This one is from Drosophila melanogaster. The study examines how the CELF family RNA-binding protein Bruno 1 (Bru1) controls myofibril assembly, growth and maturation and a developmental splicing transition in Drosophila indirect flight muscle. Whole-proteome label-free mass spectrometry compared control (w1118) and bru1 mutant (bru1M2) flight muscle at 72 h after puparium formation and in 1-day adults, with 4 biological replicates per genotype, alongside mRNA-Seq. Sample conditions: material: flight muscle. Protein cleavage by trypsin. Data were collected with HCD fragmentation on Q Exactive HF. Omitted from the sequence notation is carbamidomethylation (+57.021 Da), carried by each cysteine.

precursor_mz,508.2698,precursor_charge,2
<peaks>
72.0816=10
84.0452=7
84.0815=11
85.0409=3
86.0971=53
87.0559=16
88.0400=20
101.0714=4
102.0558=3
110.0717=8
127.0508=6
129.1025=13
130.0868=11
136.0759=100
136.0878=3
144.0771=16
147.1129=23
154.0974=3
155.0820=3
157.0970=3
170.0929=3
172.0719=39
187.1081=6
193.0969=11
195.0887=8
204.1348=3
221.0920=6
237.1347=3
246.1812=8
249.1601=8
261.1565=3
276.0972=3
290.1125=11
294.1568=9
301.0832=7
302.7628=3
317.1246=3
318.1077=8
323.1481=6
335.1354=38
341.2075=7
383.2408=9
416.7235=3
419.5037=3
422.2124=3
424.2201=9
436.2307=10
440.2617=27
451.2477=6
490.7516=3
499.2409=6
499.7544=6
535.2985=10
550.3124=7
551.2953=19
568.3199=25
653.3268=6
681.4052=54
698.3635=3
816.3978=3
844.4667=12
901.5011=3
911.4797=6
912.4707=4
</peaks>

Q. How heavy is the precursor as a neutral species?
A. The value is 1014.525 Da, the product of (m/z − 1.00728) and 2.

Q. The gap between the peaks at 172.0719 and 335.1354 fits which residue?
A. The gap is 163.0635, which matches tyrosine (Y), residue mass 163.0633.

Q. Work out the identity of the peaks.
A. 147.1129 is y1+, 246.1812 is y2+, 383.2408 is y3+, 440.2617 is y4+, 568.3199 is y5+, 681.4052 is y6+, 341.2075 is y6++, 844.4667 is y7+, 451.2477 is y8++, 172.0719 is b2+, 335.1354 is b3+, 129.1025 is y1-H2O+, 130.0868 is y1-NH3+, 551.2953 is y5-NH3+, 317.1246 is b3-H2O+, 318.1077 is b3-NH3+, 87.0559 is a1+, 144.0771 is a2+, 499.7544 is p-NH3++, 193.0969 is internal GY-CO, 195.0887 is internal GH, 221.0920 is internal GY, 237.1347 is internal HV, 294.1568 is internal GHV, 323.1481 is internal QGH, 422.2124 is internal QGHV, 436.2307 is internal LQGH, 72.0816 is Imm-V, 84.0452 is Imm-Q-NH3, 84.0815 is Imm-K-NH3, 86.0971 is Imm-L/I, 101.0714 is Imm-Q, 110.0717 is Imm-H, 136.0759 is Imm-Y

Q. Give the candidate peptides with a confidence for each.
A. NGYLQGHVK
Probability correct: 0.99
Next best: none close